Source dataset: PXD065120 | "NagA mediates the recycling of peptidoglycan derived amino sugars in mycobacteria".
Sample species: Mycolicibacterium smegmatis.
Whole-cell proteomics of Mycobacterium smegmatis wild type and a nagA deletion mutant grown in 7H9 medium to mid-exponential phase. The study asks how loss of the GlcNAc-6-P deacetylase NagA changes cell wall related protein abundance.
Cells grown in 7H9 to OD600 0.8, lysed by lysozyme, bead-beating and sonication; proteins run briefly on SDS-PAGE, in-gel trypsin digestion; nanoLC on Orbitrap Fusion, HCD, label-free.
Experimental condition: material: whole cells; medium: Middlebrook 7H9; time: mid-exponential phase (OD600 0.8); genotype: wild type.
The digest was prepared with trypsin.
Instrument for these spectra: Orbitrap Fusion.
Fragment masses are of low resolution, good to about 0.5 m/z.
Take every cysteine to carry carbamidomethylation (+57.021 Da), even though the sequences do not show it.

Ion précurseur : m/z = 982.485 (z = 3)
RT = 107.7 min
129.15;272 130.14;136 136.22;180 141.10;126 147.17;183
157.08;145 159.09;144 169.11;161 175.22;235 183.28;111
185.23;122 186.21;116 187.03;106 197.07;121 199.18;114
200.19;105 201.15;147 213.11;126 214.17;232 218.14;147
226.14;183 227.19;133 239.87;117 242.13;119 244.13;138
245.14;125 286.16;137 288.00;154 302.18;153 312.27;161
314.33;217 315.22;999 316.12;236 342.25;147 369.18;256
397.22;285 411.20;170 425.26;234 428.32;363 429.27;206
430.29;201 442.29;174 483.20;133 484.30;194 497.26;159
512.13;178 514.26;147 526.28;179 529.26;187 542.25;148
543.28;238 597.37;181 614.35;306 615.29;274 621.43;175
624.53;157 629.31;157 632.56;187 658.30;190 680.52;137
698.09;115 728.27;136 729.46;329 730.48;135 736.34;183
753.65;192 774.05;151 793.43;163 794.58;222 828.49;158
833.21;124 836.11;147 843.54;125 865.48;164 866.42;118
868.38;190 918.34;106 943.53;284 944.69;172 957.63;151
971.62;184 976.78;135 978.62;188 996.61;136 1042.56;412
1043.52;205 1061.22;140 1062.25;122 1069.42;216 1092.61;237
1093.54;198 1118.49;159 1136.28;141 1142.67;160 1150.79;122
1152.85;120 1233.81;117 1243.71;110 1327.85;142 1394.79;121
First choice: VNAEDIPFGFGDDQIDAVVDVTAELPAK
Posterior probability: 90%
PTMs: none
Elemental formula: C131H201N31O46
From protein: 1D-myo-inositol 2-acetamido-2-deoxy-alpha-D-glucopyranoside deacetylase (mshB, A0R2I7)
Position in protein: 201-228
Neutral mass: 2944.433 Da
Assigned peaks:
| m/z | ion |
|---|---|
| 129.15 | y1-H2O |
| 147.17 | y1 |
| 201.15 | y2-NH3 |
| 214.17 | b2 |
| 218.14 | y2 |
| 315.22 | y3 |
| 397.22 | b4-NH3 |
| 428.32 | y4 |
| 529.26 | b5 |
| 614.35 | a6 |
| 729.46 | y7 |
| 730.48 | y7 iso1 |
| 753.65 | b14++ |
| 828.49 | y8 |
| 943.53 | y9 or b9 |
| 976.78 | precursor-H2O+++ |
| 1042.56 | y10 |
| 1043.52 | y10 iso1 |
| 1152.85 | y22++ |
| 1327.85 | y13 |